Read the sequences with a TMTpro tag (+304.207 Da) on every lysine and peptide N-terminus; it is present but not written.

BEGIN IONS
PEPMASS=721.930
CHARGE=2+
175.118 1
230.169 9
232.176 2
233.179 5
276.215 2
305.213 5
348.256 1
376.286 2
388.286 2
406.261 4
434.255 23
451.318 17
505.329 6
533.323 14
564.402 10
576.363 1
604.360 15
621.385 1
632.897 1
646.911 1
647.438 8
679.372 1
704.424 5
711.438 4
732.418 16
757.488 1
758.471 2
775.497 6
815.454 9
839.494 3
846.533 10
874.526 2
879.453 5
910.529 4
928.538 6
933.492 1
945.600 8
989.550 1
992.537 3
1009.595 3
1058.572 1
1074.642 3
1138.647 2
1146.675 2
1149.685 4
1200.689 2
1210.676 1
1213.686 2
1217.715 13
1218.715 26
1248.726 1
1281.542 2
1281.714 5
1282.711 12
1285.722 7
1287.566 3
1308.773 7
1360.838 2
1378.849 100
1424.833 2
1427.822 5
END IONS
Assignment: EVAQM(+15.99)LK (confidence 99%)
PTMs: oxidation on M5 | Elemental formula: C51[13C]14H113N11[15N]4O18S | Monoisotopic mass: 1441.8460 Da | Matched intensity: 44% | Backbone bonds with an ion: 6 of 6 | Protein: Tensin-1 (Tns1, E9Q0S6) | Organism: Mus musculus | Residues whose order the peaks leave open: none
Peak annotations: 451.318 y1; 564.402 y2; 711.438 y3; 839.494 y4; 910.529 y5; 1009.595 y6; 434.255 b1; 533.323 b2; 604.360 b3; 732.418 b4; 879.453 b5; 992.537 b6; 647.438 y3-CH4SO; 775.497 y4-CH4SO; 846.533 y5-CH4SO; 945.600 y6-CH4SO; 815.454 b5-CH4SO; 928.538 b6-CH4SO; 406.261 a1; 505.329 a2; 576.363 a3; 704.424 a4; 305.213 cleaved tag

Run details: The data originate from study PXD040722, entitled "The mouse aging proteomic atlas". Sample: Mus musculus. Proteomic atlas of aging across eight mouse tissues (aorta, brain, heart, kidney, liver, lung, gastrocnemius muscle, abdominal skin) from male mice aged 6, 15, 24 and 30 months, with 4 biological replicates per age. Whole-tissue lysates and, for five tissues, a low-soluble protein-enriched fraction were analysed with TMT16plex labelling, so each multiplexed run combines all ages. Recorded for this sample: strain: C57BL/6J; genotype: wild type; mixed in run: ages 6, 15, 24 and 30 months. The digesting enzyme was trypsin. For these measurements the instrument was Orbitrap Fusion Lumos.